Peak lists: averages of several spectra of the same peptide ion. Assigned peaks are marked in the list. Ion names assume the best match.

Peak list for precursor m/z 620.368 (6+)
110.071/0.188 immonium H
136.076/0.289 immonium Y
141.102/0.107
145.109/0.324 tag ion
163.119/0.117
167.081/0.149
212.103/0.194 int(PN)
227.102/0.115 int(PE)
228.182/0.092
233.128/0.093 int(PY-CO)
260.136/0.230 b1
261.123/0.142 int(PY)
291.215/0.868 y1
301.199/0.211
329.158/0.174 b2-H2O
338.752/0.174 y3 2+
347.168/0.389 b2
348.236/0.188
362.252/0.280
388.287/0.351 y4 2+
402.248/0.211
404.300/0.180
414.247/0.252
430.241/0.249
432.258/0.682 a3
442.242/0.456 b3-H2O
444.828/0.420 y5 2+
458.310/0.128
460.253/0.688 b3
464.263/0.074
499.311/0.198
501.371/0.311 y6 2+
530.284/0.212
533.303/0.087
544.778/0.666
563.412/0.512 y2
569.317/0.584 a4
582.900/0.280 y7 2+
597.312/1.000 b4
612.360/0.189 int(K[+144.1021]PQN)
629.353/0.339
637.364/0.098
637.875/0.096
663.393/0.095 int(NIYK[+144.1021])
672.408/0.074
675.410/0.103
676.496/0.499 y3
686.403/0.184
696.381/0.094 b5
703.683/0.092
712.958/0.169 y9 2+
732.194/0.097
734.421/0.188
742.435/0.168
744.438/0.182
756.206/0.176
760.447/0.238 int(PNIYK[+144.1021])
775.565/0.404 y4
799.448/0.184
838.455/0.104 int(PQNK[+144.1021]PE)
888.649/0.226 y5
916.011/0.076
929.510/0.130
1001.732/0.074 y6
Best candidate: [+144.1021]-DSIHVPNIYK[+144.1021]PQNK[+144.1021]PEPYYLIVLK[+144.1021]K[+144.1021] (confidence 99%)
PTMs: an iTRAQ 4-plex tag on the N-terminus, an iTRAQ 4-plex tag on K10, an iTRAQ 4-plex tag on K14, an iTRAQ 4-plex tag on K24 and an iTRAQ 4-plex tag on K25 | Calculated mass: 3716.1638 Da | Taxon: Plasmodium falciparum | Residues whose order the peaks leave open: P6-E16, P17-Y18

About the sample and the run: organism=Plasmodium falciparum. For these spectra the fragmentation method was HCD.